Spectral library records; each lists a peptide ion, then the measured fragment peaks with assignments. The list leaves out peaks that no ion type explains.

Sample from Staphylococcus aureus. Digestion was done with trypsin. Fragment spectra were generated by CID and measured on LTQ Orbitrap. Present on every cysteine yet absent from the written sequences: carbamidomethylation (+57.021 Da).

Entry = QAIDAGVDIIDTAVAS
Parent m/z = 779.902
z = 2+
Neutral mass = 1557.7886
#m/z (Th)	int	annotation
563.268	28	y6
655.342	41	b7
676.351	35	y7
770.898	100	precursor-H2O(2+)
883.453	40	b9
904.463	32	y9
996.532	72	b10
1060.553	13	y11
1212.609	16	b12
1246.619	21	y13
1283.646	36	b13
1382.714	18	b14
Estimated probability: 98%

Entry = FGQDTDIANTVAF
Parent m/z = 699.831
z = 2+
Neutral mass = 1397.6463
#m/z (Th)	int	annotation
237.123	23	y2
315.167	3	NTV internal
336.192	3	y3
386.204	7	ANTV internal
437.240	10	y4
448.182	3	b4
531.223	2	b5-H2O
549.231	9	b5
551.283	25	y5
604.312	2	y6-H2O
622.320	57	y6
646.247	3	b6-H2O
664.261	8	b6
690.825	48	precursor-H2O(2+)
691.323	53	precursor-NH3(2+)
735.403	8	y7
759.331	6	b7-H2O
760.318	5	b7-NH3
777.341	60	b7
830.368	2	b8-H2O
848.378	37	b8
850.431	9	y8
944.408	2	b9-H2O
945.395	6	b9-NH3
951.473	2	y9
962.422	25	b9
1045.464	2	b10-H2O
1063.470	14	b10
1066.509	2	y10
1144.528	12	b11-H2O
1162.538	100	b11
1233.576	33	b12
Estimated probability: 99%